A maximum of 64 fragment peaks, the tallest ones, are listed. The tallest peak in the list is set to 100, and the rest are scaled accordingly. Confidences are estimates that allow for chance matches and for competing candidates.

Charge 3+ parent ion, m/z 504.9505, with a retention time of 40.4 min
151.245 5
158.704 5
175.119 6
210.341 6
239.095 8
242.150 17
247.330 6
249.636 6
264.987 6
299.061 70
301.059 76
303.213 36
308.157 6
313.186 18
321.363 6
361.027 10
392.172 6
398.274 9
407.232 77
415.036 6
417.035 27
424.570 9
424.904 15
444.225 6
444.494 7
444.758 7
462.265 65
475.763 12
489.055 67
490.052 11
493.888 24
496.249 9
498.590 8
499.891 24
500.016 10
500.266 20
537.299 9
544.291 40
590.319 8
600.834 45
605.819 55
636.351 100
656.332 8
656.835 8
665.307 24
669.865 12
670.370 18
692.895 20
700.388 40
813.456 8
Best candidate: GAIAIHHPNVAEKR
How sure: 99%
Precursor error: -1.6 ppm
Intensity explained: 53%
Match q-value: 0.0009
Source protein: Protease 1 (P15636)
Taxon: Achromobacter lyticus
Assignments: {"175.12": "y1", "303.21": "y2", "813.46": "y7", "407.23": "y7^2+", "475.76": "y8^2+", "544.29": "y9^2+", "600.83": "y10^2+", "636.35": "y11^2+", "424.57": "y11^3+", "692.90": "y12^2+", "462.27": "y12^3+", "242.15": "b3", "313.19": "b4", "700.39": "b7", "605.82": "b12^2+", "669.87": "b13^2+", "670.37": "b13^2+ iso1"}

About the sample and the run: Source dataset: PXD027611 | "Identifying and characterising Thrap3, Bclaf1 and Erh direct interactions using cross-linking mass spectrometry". The sample was sourced from Mus musculus. Sample conditions: strain: mouse embryonic stem cells; material: nuclear extract; treatment: DSSO cross-linking; extract: anti-ARID1A immunoprecipitation, high-pH reversed-phase fractionated. enzyme=trypsin. Fragmentation by CID; spectra measured on Orbitrap Fusion Lumos.